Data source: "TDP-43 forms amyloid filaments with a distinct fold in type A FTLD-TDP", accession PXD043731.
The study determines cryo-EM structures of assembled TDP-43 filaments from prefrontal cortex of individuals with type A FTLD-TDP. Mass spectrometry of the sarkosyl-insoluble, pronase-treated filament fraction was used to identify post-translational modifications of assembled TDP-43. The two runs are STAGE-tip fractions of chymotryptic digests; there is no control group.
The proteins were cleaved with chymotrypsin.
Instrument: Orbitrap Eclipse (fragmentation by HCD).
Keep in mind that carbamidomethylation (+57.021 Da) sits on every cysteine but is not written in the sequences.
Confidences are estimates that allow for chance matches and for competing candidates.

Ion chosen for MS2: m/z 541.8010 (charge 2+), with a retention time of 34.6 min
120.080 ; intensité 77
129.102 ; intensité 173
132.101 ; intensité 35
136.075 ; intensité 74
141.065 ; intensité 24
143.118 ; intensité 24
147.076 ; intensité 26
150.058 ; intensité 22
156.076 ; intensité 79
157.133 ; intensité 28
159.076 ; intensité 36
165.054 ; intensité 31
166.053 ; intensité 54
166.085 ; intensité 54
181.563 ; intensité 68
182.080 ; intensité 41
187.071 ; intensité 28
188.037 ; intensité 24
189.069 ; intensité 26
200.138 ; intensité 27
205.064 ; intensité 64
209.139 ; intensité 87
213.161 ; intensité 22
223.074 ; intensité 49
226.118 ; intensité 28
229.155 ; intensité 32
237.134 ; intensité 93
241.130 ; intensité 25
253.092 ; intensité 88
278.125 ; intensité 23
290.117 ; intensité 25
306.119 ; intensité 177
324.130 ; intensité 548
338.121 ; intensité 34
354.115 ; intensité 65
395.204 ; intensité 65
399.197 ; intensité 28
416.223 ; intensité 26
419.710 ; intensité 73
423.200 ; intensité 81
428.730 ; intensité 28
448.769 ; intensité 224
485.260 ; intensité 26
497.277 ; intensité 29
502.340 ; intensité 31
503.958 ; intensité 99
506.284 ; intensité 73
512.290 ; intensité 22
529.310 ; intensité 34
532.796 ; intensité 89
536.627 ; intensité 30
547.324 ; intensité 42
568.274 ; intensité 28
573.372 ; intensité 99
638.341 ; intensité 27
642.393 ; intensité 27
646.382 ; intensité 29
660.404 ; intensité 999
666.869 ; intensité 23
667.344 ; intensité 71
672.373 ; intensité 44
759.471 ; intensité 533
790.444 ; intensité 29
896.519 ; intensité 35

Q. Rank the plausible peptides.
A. ADHVSATRIL
Probability correct: 99%

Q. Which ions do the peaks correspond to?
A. 132.101 is y1, 159.076 is a2, 187.071 is b2, 209.139 is int(HV-CO), 237.134 is int(HV), 253.092 is int(DH), 306.119 is b3-H2O, 324.130 is b3, 395.204 is a4, 416.223 is int(SATR), 419.710 is b8^2, 423.200 is b4, 448.769 is y8^2, 497.277 is y9-H2O^2, 502.340 is y4, 506.284 is y9^2, 532.796 is parent-H2O^2, 573.372 is y5, 642.393 is y6-H2O, 660.404 is y6, 759.471 is y7, 896.519 is y8